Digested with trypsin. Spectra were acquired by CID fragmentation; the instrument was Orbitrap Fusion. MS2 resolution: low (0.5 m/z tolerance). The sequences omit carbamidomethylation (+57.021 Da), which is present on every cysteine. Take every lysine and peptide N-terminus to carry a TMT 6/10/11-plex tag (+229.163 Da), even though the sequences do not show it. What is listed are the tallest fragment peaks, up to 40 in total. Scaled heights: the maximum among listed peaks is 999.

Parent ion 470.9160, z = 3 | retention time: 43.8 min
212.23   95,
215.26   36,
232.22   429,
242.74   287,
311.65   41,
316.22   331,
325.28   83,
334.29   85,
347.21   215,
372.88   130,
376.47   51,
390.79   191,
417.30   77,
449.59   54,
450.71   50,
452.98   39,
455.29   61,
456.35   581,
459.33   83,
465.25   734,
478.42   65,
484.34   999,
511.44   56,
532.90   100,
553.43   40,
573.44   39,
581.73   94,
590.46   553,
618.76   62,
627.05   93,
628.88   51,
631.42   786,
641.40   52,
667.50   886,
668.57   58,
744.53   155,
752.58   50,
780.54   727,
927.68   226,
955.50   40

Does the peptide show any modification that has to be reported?
No, none.

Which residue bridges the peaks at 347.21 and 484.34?
The observed gap, 137.13, agrees with the residue mass of histidine (H), 137.06.

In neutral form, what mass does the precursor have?
Mass (neutral) 1409.726 Da, computed as (m/z − 1.00728) × 3.

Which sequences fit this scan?
PEPNLFHDGR
Confidence: confident, 99%

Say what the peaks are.
215.26 (y_2-NH3), 232.22 (y_2), 242.74 (y_4 2+), 316.22 (y_5 2+), 334.29 (b_4 2+), 347.21 (y_3), 372.88 (y_6 2+), 390.79 (b_5 2+), 455.29 (b_6-H2O 2+), 456.35 (b_2), 465.25 (precursor-H2O 3+), 478.42 (y_8 2+), 484.34 (y_4), 532.90 (b_7 2+), 553.43 (b_3), 581.73 (b_8-H2O 2+ or b_8-NH3 2+), 590.46 (b_8 2+), 631.42 (y_5), 667.50 (b_4), 668.57 (b_4 M+1), 744.53 (y_6), 780.54 (b_5), 927.68 (b_6), 955.50 (y_8)

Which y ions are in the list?
y2, y3, y4, y5, y6 and y8.

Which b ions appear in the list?
b2, b3, b4, b5, b6, b7 and b8.